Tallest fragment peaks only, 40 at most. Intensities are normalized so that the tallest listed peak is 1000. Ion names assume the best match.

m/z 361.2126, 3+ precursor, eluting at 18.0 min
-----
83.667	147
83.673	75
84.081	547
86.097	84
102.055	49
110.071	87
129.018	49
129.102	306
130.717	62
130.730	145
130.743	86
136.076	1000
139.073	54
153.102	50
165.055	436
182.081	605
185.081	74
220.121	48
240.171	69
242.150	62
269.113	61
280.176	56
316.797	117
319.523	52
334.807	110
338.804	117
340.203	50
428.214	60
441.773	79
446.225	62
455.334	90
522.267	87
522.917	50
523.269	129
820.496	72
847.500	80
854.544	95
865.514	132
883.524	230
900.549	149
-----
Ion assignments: y1 +Y at 182.081; y2 +S at 269.113; b2²⁺ +KK at 129.102; b4 +VV at 455.334; b8 at 900.549; b2-NH3 at 240.171; b8-NH3 at 883.524; b8-H2O²⁺ at 441.773; int KETS at 446.225; imm K-NH3 at 84.081; imm E at 102.055; imm Y at 136.076
Sequence: KKVVKETSY
Probability: 0.99
PTMs: none
Theoretical neutral mass: 1080.6179 Da
Precursor mass error: -1.8 ppm
Cleavages seen: 4 of 8
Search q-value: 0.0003
Species: Homo sapiens
Neutral mass: 1080.616 Da

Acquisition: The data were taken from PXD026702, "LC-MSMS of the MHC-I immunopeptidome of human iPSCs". Sample organism: Homo sapiens. The study profiles MHC class I-presented peptides of human induced pluripotent stem cells to find pluripotency-associated peptides that could serve as shared tumor-specific antigens. Three iPSC lines were analysed either untreated or after interferon gamma treatment to raise MHC-I levels, each in two technical injections. The spectra come from peptides that were not subjected to protease digestion. The instrument was Q Exactive HF.